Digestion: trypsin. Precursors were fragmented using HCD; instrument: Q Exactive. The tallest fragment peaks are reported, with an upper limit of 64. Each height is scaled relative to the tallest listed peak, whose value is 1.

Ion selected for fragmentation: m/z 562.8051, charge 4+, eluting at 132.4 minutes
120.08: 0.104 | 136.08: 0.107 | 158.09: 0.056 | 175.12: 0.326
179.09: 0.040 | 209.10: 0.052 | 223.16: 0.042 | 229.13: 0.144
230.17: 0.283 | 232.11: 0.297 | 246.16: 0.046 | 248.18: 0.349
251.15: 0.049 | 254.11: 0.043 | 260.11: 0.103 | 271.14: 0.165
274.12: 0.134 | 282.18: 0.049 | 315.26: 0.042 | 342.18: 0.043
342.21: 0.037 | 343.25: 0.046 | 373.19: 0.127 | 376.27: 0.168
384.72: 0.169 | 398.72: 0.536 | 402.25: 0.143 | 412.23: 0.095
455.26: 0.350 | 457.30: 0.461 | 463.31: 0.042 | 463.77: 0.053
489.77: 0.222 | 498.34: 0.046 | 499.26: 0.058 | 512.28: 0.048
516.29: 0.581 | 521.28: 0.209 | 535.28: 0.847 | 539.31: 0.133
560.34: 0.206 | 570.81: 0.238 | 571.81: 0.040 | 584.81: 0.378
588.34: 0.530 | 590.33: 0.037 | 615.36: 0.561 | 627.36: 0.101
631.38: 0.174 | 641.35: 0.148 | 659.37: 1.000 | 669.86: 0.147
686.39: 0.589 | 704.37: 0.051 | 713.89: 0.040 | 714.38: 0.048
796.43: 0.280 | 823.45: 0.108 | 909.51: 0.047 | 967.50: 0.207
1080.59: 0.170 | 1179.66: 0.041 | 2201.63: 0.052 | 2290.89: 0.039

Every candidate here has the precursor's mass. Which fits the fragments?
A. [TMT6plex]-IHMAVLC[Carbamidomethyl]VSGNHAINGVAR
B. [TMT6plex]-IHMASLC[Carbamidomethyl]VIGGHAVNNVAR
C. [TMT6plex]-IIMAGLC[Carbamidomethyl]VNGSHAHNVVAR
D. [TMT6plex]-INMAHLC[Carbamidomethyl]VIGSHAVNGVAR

[TMT6plex]-INMAHLC[Carbamidomethyl]VIGSHAVNGVAR, labeled D. Matches (b and y ions) = 5 for A, 3 for B, 3 for C and 24 for D.

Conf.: high
Fragment annotation: 158.09 y1-NH3; 175.12 y1; 209.10 internal-AH; 223.16 internal-HL-CO; 229.13 y2-NH3; 230.17 tag ion; 232.11 internal-C[Carbamidomethyl]V-CO; 246.16 y2; 251.15 internal-HL; 260.11 internal-C[Carbamidomethyl]V; 271.14 internal-VNG; 274.12 internal-LC[Carbamidomethyl]; 315.26 a1; 342.18 internal-AVNG; 343.25 b1; 373.19 internal-LC[Carbamidomethyl]V; 398.72 b5²⁺; 402.25 y4; 412.23 y8²⁺; 455.26 b6²⁺; 457.30 b2; 499.26 y5-NH3; 516.29 y5; 535.28 b7²⁺; 560.34 a3; 584.81 b8²⁺; 588.34 b3; 590.33 y12²⁺; 615.36 y6; 631.38 a4; 641.35 b9²⁺; 659.37 b4; 669.86 b10²⁺; 686.39 y7; 704.37 b11-H2O²⁺; 796.43 b5; 823.45 y8; 909.51 b6; 967.50 y10; 1080.59 y11; 1179.66 y12